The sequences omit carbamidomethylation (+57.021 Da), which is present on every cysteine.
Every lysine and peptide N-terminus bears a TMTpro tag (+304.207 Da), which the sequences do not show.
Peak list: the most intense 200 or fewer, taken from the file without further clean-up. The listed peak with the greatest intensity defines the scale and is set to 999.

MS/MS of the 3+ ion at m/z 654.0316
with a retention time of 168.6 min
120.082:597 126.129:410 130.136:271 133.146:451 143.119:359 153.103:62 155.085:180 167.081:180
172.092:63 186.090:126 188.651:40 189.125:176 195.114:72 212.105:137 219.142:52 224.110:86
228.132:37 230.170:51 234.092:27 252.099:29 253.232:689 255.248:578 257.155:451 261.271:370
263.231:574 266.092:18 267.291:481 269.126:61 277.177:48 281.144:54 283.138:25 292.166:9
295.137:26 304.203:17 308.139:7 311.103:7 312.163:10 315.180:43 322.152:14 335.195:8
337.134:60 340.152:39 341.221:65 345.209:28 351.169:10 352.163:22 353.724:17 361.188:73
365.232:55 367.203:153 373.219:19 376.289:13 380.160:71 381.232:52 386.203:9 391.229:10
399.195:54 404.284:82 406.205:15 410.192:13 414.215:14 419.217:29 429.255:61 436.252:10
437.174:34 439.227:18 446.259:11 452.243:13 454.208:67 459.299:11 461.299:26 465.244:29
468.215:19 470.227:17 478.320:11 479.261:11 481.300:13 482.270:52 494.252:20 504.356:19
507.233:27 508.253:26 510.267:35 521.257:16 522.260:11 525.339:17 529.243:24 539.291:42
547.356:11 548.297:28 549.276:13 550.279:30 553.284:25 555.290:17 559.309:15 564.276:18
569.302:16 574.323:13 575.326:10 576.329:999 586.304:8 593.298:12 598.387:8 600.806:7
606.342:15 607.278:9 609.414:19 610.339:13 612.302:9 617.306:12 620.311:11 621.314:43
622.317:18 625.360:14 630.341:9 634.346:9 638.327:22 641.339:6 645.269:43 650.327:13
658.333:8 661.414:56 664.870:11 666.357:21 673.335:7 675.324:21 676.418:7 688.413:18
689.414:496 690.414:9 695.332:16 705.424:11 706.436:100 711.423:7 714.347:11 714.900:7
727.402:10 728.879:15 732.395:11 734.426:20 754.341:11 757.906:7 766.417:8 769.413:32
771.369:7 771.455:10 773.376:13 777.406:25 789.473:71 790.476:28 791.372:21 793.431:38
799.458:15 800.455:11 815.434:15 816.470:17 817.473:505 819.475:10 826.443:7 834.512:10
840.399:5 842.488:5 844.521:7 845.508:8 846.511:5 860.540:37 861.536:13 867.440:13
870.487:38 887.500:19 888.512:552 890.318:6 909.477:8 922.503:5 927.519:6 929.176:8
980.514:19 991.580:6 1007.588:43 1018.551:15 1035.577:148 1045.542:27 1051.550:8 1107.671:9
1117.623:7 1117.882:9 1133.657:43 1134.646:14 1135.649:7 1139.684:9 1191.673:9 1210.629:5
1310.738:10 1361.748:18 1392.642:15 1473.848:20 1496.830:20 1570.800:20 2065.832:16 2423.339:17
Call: VGDLQAFVGPNAGGIAGL
ID confidence: high
Calculated monoisotopic mass: 1959.0750 Da
Bond coverage: 10 of 17
Peptide ends: one end was not made by the enzyme
Residues whose order the peaks leave open: P10-A16, G17-L18
Explained peaks:
189.125,y2
769.413,y9
826.443,y10
404.284,b1
461.299,b2
576.329,b3
689.414,b4
817.473,b5
888.512,b6
1035.577,b7
1134.646,b8
1191.673,b9
799.458,b5-H2O
870.487,b6-H2O
1018.551,b7-NH3
1117.623,b8-NH3
1570.800,b14-NH3
376.289,a1
789.473,a5
1007.588,a7
228.132,internal GGI
269.126,internal GPN
283.138,internal PNA
510.267,internal PNAGGI
120.082,Imm-F
126.129,tag reporter
130.136,tag reporter
133.146,tag reporter
690.414,b4 M+1
790.476,a5 M+1
800.455,b5-H2O M+1
1135.649,b8 M+1

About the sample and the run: Sample: Cricetulus griseus. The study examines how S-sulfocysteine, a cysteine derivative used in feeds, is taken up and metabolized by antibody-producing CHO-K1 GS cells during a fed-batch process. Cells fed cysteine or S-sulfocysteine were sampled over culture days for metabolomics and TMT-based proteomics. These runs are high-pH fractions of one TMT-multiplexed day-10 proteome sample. Sample conditions: run type: fraction series; strain: CHO-K1 GS; material: cells; extract: tryptic peptides, high pH reversed-phase fraction; fraction: fraction 3. Protease for the digest: trypsin. The instrument in this experiment was timsTOF Pro.